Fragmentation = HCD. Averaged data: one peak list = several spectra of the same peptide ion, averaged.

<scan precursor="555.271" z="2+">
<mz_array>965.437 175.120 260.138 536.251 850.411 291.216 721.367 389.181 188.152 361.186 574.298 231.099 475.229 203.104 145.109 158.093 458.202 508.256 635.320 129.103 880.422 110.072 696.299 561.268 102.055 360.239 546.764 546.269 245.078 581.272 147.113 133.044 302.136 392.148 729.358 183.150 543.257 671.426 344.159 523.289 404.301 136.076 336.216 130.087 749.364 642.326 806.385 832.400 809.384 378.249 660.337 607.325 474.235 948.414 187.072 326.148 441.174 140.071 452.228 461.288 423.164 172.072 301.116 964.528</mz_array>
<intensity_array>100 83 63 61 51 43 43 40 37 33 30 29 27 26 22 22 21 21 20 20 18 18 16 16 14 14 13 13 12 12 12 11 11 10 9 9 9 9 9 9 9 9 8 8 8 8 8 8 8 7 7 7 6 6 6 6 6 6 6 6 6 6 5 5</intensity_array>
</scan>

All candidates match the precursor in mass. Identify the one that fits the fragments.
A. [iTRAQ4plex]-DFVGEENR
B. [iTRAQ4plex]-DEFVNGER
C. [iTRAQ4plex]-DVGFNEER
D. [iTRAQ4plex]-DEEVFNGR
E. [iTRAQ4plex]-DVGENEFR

B, that is, [iTRAQ4plex]-DEFVNGER.

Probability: 99%
Explained peaks: 175.120 y1; 260.138 b1; 536.251 b3; 850.411 y7; 721.367 y6; 389.181 b2; 361.186 y3; 574.298 y5; 475.229 y4; 145.109 intact tag; 158.093 y1-NH3; 458.202 y4-NH3; 508.256 a3; 635.320 b4; 102.055 imm E; 546.764 p-NH3++; 546.269 p-H2O++; 344.159 y3-NH3; 749.364 b5; 806.385 b6; 832.400 y7-H2O; 607.325 a4; 187.072 internal GE; 172.072 internal NG; 301.116 internal NGE